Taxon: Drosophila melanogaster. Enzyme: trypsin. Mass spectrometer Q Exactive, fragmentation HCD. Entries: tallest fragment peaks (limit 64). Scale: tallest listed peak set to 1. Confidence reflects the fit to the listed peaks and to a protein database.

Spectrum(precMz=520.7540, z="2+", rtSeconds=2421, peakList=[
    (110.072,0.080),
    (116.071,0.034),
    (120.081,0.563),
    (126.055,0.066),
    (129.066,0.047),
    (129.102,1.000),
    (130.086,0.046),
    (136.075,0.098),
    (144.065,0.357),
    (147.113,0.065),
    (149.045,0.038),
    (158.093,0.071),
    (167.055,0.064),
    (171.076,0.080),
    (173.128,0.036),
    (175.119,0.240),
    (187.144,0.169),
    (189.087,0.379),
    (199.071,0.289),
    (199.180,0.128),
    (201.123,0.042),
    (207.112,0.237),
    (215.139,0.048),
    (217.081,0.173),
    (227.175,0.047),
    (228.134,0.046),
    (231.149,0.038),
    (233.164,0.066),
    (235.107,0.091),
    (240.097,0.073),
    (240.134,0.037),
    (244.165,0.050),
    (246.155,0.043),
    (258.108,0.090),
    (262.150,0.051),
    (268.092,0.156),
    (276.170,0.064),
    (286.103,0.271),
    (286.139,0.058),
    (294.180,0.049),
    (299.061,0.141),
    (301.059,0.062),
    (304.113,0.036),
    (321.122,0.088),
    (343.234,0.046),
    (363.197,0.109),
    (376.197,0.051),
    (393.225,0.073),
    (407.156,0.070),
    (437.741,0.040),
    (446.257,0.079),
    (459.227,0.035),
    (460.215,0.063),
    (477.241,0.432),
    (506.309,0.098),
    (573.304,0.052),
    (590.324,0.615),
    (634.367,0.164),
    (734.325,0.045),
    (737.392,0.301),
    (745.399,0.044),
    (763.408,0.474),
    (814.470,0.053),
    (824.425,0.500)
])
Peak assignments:
- y1, 175.119
- y2, 262.150
- y3, 363.197
- y4, 477.241
- y5, 590.324
- y6, 737.392
- y7, 824.425
- b2, 217.081
- b3, 304.113
- y1-NH3, 158.093
- y4-H2O, 459.227
- y4-NH3, 460.215
- b2-H2O, 199.071
- b3-H2O, 286.103
- a2, 189.087
- int(SF-CO), 207.112
- int(LN), 228.134
- int(SF), 235.107
- immonium F, 120.081
Possible identities:
1) DTSFLNTSR | 99%
Formula: C43H69N13O17
Monoisotopic mass: 1039.4934 Da
Error: +0.0 ppm
Share of listed intensity explained: 49%
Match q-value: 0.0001
Precursor neutral mass: 1039.493 Da